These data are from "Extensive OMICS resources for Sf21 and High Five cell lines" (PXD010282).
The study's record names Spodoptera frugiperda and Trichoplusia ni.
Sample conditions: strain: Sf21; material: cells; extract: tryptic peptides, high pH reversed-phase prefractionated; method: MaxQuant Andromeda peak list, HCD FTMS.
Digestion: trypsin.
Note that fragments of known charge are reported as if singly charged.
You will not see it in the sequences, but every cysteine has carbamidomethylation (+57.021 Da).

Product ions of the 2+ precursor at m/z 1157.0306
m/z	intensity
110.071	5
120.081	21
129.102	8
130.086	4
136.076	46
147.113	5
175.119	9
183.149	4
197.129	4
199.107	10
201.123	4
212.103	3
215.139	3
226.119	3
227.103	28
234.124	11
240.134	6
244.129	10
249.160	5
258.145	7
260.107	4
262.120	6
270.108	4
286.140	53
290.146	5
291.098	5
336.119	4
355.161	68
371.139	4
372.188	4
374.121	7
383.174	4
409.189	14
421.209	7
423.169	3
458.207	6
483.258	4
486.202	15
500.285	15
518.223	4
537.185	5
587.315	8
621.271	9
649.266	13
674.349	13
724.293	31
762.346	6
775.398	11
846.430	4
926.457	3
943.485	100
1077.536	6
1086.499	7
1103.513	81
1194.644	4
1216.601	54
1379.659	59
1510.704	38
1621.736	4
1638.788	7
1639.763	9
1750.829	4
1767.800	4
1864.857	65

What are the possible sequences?
GDLYPEQMYLCPATSSPIRD
Estimated confidence: confident, 99%

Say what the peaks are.
290.146 y(2), 500.285 y(4), 587.315 y(5), 674.349 y(6), 775.398 y(7), 846.430 y(8), 943.485 y(9), 1103.513 y(10), 1216.601 y(11), 1379.659 y(12), 1510.704 y(13), 1767.800 y(15), 1864.857 y(16), 286.140 b(3), 483.258 y(4)-NH3, 926.457 y(9)-NH3, 1086.499 y(10)-NH3, 1621.736 y(14)-NH3, 258.145 a(3), 199.107 internal PE-CO, 227.103 internal PE, 260.107 internal QM, 355.161 internal PEQ, 423.169 internal QMY, 486.202 internal PEQM, 518.223 internal YPEQ, 649.266 internal PEQMY, 762.346 internal PEQMYL, 136.076 imm(Y)

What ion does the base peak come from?
The peak at m/z 943.485 belongs to y(9), i.e. the last 9 residues (PATSSPIRD), charge 1+.

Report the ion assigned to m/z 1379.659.
m/z 1379.659 is labelled y(12), which refers to the last 12 residues (YLCPATSSPIRD), charge 1+.